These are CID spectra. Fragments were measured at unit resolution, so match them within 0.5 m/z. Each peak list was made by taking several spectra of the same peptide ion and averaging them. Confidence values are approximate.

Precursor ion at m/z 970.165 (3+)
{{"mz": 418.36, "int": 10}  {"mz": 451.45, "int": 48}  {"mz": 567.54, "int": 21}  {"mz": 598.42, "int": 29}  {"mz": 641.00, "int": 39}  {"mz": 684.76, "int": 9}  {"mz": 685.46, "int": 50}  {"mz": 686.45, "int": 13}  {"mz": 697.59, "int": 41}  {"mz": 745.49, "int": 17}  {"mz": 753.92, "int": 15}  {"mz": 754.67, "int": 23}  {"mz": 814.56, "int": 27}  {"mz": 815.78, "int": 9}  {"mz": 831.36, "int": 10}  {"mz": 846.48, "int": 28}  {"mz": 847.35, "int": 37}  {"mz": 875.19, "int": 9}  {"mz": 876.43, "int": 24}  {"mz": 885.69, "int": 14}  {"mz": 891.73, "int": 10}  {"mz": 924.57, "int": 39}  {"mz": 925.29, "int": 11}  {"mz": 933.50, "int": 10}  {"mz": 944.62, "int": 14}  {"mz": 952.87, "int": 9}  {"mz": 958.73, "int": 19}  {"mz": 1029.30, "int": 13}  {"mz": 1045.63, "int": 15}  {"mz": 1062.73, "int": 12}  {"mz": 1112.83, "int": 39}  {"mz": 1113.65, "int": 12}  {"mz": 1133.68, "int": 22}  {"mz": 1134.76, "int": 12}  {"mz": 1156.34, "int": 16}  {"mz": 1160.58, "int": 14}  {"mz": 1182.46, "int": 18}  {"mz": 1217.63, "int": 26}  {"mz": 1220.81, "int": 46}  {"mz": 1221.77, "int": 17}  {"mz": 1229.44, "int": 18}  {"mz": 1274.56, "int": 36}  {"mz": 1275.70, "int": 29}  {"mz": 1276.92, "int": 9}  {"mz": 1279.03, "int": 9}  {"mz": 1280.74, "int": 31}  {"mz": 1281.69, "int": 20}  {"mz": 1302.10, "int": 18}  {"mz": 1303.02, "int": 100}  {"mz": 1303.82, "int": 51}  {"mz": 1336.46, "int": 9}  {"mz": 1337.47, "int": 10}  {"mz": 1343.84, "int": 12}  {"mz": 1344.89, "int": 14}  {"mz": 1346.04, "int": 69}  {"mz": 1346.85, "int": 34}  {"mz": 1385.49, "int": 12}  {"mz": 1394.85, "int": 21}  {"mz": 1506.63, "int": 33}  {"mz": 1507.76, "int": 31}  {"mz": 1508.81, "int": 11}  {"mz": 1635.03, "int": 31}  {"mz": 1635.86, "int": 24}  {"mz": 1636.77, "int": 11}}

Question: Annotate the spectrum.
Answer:
451.45: y1
598.42: y2
685.46: y3
814.56: y4
885.69: y5
1045.63: y6
1160.58: y7
1217.63: y8
1274.56: y9
418.36: b1
745.49: b5
876.43: b6
933.50: b7
1062.73: b8
1133.68: b9
567.54: b9²⁺
1280.74: b10
641.00: b10²⁺
697.59: b11²⁺
1506.63: b12
753.92: b12²⁺
1635.03: b13
846.48: b14²⁺
875.19: b15²⁺
1112.83: b19²⁺
1156.34: b20²⁺
1220.81: b21-H2O²⁺
686.45: y3 13C
1134.76: b9 13C
1275.70: y9 13C
1281.69: b10 13C
1507.76: b12 13C
1635.86: b13 13C

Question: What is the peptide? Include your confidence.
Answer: {"(+304.21)-LGQAAMGEAFLLQGGDC(+57.02)AESFK(+304.21)": 0.99}

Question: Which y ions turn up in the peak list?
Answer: y1, y2, y3, y4, y5, y6, y7, y8 and y9.

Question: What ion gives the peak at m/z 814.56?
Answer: The peak at m/z 814.56 is y4: the last 4 residues (ESFK), charge 1+.

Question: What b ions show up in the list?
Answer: b1, b5, b6, b7, b8, b9, b10, b11, b12, b13, b14, b15, b19 and b20.